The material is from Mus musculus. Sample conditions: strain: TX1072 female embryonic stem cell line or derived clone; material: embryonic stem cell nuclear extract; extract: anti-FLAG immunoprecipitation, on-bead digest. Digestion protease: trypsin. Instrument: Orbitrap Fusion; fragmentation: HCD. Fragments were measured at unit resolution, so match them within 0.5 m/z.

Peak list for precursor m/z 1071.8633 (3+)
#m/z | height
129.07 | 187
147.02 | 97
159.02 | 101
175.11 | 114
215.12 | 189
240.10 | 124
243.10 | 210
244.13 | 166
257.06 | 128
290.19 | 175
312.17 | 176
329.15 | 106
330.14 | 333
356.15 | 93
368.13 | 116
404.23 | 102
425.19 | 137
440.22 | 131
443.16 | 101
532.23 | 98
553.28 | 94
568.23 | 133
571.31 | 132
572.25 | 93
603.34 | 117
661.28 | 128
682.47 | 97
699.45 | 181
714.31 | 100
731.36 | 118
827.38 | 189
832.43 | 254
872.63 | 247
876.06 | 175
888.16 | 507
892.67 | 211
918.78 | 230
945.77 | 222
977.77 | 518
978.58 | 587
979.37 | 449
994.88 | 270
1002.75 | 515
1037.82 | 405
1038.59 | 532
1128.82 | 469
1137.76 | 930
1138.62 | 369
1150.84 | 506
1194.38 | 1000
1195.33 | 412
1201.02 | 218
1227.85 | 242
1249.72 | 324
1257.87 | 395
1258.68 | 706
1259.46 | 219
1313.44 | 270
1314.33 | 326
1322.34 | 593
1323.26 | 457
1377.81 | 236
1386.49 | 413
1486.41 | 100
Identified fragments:
ion	m/z
y1-H2O	129.07
y1	147.02
a2	215.12
b2	243.10
b3-H2O	312.17
b3	330.14
y3	404.23
b4-H2O	425.19
b4	443.16
y4	532.23
b5-H2O	553.28
b5	571.31
y5	603.34
b6-NH3	682.47
b6	699.45
y6-NH3	714.31
y6	731.36
b7	827.38
y7	832.43
y16++	888.16
y17++	945.77
y18++	1002.75
y19++	1037.82
y21++	1137.76
y22++	1194.38
y23++	1257.87
y24++	1322.34
y25++	1386.49
y27++	1486.41
First choice: LESLQQQLQAANDARDNAQTSVTQAQQEK
Confidence in the match: high, 99%
Modified residues: none; Theoretical neutral mass: 3212.5658 Da; Bond coverage: 17 of 28; Protein: Nuclear mitotic apparatus protein 1 (Numa1, E9Q7G0); Organism: Mus musculus; Measured neutral mass: 3212.568 Da; Order not fixed by the main ion series: L1-E2, Q9-A10, A14-V22, Q27-E28